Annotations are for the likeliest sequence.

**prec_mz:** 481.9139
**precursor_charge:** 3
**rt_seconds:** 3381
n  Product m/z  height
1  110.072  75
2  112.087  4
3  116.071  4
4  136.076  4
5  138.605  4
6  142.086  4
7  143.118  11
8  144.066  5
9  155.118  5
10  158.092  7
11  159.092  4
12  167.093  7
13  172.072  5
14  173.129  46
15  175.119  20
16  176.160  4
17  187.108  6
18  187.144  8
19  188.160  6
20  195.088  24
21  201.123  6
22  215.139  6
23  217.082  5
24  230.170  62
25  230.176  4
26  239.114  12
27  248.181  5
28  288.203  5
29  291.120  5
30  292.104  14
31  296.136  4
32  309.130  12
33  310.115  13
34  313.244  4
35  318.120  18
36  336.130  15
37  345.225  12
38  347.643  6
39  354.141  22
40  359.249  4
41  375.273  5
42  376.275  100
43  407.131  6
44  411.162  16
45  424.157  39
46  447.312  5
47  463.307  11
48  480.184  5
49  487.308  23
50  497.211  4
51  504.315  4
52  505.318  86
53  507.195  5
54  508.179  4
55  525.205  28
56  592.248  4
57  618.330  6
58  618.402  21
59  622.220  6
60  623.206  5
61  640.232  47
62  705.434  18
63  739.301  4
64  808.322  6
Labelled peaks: y1 +K(tmt) 376.275; y2 +E 505.318; y3 +L 618.402; y4 +S 705.434; b2 +DT 217.082; b3 +H 354.141; b4 +G 411.162; b5 +N 525.205; b6 +D 640.232; b7 +V 739.301; y1-NH3 359.249; y2-H2O 487.308; b3-H2O 336.130; b5-H2O 507.195; b5-NH3 508.179; b6-H2O 622.220; b6-NH3 623.206; b8-H2O 808.322; a5 497.211; internal HG-CO 167.093; internal GN 172.072; internal SL-CO 173.129; internal VS 187.108; internal HG 195.088; internal SL 201.123; internal TH 239.114; internal THG 296.136; internal HGN 309.130; internal HGND 424.157; H immonium 110.072; tag ion 230.170
ID: DTHGNDVSLEK(tmt) (very high, 99%)
Elemental formula: C57[13C]4H99N16[15N]O23
Intensity explained: 76%
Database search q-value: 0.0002
Neutral mass: 1442.720 Da
Residues the ladder does not order: D1-T2

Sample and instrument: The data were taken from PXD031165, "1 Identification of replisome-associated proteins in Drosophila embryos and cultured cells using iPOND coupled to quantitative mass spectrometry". The material is from Drosophila melanogaster. Sample details: material: whole embryos; time: 3-5 h after egg laying (post-MZT); extract: iPOND streptavidin pull-down of EdU-labelled nascent chromatin; multiplexed conditions: EdU pulse and thymidine chase replicates. The proteins were cleaved with trypsin. Spectra were acquired by HCD fragmentation.